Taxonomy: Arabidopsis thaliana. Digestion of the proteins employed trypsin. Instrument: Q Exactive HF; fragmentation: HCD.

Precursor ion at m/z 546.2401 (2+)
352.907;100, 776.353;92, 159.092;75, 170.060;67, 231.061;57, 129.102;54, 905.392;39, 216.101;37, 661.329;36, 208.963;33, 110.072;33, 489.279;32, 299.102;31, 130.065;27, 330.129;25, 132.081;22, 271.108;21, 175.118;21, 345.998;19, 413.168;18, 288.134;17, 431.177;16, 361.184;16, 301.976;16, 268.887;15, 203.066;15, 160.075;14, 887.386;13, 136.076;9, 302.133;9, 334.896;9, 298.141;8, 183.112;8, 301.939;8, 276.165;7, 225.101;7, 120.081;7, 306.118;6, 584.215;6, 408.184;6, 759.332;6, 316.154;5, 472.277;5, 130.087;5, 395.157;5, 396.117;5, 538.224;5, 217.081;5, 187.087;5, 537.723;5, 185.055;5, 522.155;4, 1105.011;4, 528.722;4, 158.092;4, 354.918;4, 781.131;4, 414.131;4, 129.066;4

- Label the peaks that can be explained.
  - 776.353: y(7)
- 159.092: W immonium
- 905.392: y(8)
- 661.329: y(6)
- 489.279: y(4)
- 175.118: y(1)
- 288.134: a(2)
- 887.386: y(8)-H2O
- 276.165: y(2)
- 759.332: y(7)-NH3
- 538.224: parent-NH3²⁺ iso1
- 537.723: parent-NH3²⁺
- 158.092: y(1)-NH3

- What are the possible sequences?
  WEDGDNVTR - 0.99

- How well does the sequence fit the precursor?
  The deviation from the calculated m/z of 546.2413 is -2.1 ppm.

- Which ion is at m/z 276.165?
  Identity of m/z 276.165: y(2) - the last 2 residues (TR), charge 1+.